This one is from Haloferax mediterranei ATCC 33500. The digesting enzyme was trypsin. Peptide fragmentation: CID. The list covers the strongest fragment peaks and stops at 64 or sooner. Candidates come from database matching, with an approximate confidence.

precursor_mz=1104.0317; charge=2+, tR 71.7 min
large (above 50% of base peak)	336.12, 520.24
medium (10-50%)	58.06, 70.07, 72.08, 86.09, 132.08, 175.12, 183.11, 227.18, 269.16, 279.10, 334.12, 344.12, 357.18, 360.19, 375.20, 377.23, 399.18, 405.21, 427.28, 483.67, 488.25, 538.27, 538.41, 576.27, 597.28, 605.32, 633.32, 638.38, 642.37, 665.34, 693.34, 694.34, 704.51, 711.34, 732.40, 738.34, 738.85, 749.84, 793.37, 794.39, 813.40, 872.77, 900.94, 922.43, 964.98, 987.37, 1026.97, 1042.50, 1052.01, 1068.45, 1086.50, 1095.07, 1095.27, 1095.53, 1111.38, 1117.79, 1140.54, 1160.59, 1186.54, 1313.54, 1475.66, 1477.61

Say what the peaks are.
175.12 [y1], 375.20 [y3], 538.27 [y4], 1186.54 [y10], 1475.66 [y13], 738.34 [y13²⁺], 900.94 [y16²⁺], 964.98 [y18²⁺], 279.10 [b2], 336.12 [b3], 520.24 [b5], 633.32 [b6], 732.40 [b7], 605.32 [a6], 1095.53 [prec-NH3²⁺], 405.21 [internal YGAL], 72.08 [V immonium], 86.09 [L/I immonium], 738.85 [y13²⁺ M+1]

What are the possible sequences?
DYGALIVTTSHGVMSHYEAR
Confidence: 0.99
Lower-ranked matches: n/a

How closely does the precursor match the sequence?
Calculated m/z 1104.0311 implies an error of +0.5 ppm.

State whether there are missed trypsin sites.
Zero missed sites.

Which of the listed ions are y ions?
y1, y3, y4, y10, y13, y16 and y18.